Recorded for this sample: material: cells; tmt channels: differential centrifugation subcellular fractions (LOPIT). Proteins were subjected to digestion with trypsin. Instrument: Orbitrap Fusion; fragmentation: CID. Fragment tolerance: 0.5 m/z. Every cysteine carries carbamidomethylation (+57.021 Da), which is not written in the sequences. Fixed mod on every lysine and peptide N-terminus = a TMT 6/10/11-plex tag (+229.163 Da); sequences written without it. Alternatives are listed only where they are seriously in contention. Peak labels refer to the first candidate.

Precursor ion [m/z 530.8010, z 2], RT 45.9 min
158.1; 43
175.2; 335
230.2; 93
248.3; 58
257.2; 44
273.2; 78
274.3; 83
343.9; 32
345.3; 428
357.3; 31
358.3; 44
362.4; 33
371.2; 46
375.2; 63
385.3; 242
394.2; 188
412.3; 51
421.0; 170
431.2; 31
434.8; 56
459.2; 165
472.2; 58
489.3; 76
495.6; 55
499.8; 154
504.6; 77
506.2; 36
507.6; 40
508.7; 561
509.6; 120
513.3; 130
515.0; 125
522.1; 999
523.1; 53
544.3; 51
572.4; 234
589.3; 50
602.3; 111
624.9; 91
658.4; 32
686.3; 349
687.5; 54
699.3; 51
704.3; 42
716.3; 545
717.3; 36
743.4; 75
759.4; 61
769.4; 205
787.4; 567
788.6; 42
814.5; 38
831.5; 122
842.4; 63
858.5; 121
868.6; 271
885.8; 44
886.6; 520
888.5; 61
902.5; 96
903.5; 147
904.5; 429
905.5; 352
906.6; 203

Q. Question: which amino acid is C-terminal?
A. That is arginine (R).

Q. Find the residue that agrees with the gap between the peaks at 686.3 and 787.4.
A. The observed gap, 101.1, agrees with the residue mass of threonine (T), 101.0.

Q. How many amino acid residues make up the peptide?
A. 7 residues long.

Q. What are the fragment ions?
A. 158.1 is y1-NH3, 175.2 is y1, 257.2 is y2-NH3, 274.3 is y2, 345.3 is b1, 357.3 is y3-H2O, 375.2 is y3, 431.2 is a2, 459.2 is b2, 472.2 is y4-NH3, 489.3 is y4, 522.1 is prec-H2O++, 544.3 is a3, 572.4 is b3, 602.3 is y5, 658.4 is a4, 686.3 is b4, 687.5 is b4 isotope, 699.3 is y6-NH3, 716.3 is y6, 717.3 is y6 isotope, 759.4 is a5, 769.4 is b5-H2O, 787.4 is b5, 858.5 is a6, 868.6 is b6-H2O, 886.6 is b6

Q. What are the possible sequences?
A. DNLNTVR
Est. probability: 99%
Could also be: none

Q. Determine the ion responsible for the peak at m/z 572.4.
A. Identity of m/z 572.4: b3 - the first 3 residues (DNL), charge 1+.

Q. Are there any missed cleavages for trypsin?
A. No.

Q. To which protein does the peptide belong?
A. Oligoendopeptidase f (PAPYR_5209, A0ABQ8UMJ6), residues 58 to 64.